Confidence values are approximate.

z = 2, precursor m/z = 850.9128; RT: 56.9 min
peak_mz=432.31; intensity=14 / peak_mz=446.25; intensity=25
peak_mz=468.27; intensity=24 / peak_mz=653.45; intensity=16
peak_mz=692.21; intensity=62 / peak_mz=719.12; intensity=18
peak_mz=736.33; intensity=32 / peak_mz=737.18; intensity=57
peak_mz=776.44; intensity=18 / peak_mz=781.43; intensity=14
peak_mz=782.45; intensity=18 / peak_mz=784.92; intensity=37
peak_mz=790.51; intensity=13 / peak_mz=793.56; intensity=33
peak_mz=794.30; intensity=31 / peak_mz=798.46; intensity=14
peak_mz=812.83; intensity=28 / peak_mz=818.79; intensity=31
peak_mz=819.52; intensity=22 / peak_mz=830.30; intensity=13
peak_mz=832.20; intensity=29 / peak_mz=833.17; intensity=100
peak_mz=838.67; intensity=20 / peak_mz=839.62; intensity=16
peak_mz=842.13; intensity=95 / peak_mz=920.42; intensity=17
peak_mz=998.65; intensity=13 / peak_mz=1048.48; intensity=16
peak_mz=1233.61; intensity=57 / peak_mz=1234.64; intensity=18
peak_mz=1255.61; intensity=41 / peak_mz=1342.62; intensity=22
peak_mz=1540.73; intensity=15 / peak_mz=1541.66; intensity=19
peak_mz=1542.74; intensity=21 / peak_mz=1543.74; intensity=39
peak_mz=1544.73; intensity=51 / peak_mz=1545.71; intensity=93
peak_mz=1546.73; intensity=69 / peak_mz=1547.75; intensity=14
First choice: (tmtpro)-YGQQGSGSGQ(deam)SPSR (confidence 98%)
PTMs: a TMTpro tag on the N-terminus and deamidation on Q10
Chemical formula: C63[13C]7H110N20[15N]2O27
Theoretical neutral mass: 1699.8086 Da
Precursor mass error: +1.4 ppm
Matched intensity: 29%
Bonds covered: 7 of 13
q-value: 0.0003
Precursor neutral mass: 1699.811 Da
Residues whose order the peaks leave open: G2-Q3, G7-Q10, P12-R14
Peak annotations: {"y4": 446.25, "y8": 776.44, "y9++ +S": 432.31, "y10 +G": 920.42, "y11 +Q": 1048.48, "y13 +GQ": 1233.61, "b1 +(tmtpro)-Y": 468.27, "b3 +GQ": 653.45, "b4 +Q": 781.43, "b10": 1255.61, "b11 +S": 1342.62, "p-H2O++": 842.13, "y13 isotope": 1234.64}

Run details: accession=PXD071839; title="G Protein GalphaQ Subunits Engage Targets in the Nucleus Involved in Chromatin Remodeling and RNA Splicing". The specimen is from Homo sapiens. Recorded for this sample: strain: HEK293A; material: cells; extract: streptavidin pulldown of biotinylated proteins; multiplexed conditions: Galphaq(Q209L)-TurboID, Galphaq(wild type)-TurboID, TurboID-CaaX control. Protease for the digest: trypsin. Acquired on Orbitrap Fusion with CID. Fragment tolerance: 0.5 m/z.